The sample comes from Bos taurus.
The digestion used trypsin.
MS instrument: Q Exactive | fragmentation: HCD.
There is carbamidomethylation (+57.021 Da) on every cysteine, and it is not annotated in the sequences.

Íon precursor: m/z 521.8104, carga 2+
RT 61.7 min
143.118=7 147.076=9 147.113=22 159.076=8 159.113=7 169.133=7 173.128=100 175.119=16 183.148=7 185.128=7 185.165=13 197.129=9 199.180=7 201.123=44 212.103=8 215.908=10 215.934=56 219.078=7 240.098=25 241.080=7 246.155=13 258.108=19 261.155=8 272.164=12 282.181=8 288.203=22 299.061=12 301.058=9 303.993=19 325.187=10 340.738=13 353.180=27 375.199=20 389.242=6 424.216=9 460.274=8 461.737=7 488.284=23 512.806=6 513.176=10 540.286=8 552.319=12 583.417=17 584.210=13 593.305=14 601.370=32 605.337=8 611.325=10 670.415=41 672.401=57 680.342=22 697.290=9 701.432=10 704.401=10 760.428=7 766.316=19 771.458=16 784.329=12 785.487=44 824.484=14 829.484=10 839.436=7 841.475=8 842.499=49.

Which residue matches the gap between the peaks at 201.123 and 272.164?
The residue matching the gap of 71.041 is alanine (A), residue mass 71.037.

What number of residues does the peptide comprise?
Peptide length = 10 residues.

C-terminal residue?
Lysine (K).

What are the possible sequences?
SLATPLALEK, 0.99

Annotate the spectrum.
[(147.113, "y1"), (173.128, "a2"), (201.123, "b2"), (272.164, "b3"), (282.181, "internal PLA"), (389.242, "y3"), (460.274, "y4"), (512.806, "parent-H2O 2+"), (670.415, "y6"), (771.458, "y7"), (824.484, "y8-H2O"), (842.499, "y8")]

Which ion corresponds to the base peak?
The identity of the m/z 173.128 peak is a2: the first 2 residues (SL), charge 1+, minus CO.